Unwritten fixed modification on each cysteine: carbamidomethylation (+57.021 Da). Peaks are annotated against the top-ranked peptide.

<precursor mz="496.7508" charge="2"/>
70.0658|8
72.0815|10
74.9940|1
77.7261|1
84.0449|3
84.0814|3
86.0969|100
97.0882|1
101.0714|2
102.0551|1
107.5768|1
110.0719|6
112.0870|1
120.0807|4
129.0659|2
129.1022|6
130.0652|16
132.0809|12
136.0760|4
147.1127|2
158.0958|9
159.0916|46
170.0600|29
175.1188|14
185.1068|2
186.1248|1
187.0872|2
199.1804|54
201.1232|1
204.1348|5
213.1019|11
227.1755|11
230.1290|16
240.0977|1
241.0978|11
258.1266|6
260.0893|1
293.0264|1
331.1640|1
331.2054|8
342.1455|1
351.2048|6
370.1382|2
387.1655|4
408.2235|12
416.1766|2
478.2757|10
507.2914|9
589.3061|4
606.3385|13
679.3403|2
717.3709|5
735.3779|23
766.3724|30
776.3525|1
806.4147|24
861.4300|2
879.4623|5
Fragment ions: 175.1188 y1 +R; 331.2054 y3 +GV; 478.2757 y4 +F; 606.3385 y5 +Q; 735.3779 y6 +E; 806.4147 y7 +A; 258.1266 b2 +WA; 387.1655 b3 +E; 589.3061 y5-NH3; 717.3709 y6-H2O; 230.1290 a2; 72.0815 imm. V; 84.0449 imm. E-H2O; 101.0714 imm. Q; 102.0551 imm. E; 112.0870 imm. R-NH3; 120.0807 imm. F; 159.0916 imm. W
Putative peptide: WAEQFGVR, 0.99
Monoisotopic mass: 991.4876 Da; Error: -0.5 ppm; Intensity explained: 34%; Bond coverage: 6 of 7; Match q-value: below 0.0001
Looks chimeric with: LLSGDVGFGK, charge 2, m/z 496.77; its peaks: 147.1127 y1; 204.1348 y2; 227.1755 b2; 351.2048 y3; 408.2235 y4; 507.2914 y5; 679.3403 y7; 766.3724 y8; 879.4623 y9

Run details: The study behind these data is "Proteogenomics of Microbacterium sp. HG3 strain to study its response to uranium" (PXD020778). Material from Microbacterium sp. was analysed. Recorded for this sample: strain: HG3. Enzyme: trypsin. The measurements were made on Q Exactive HF.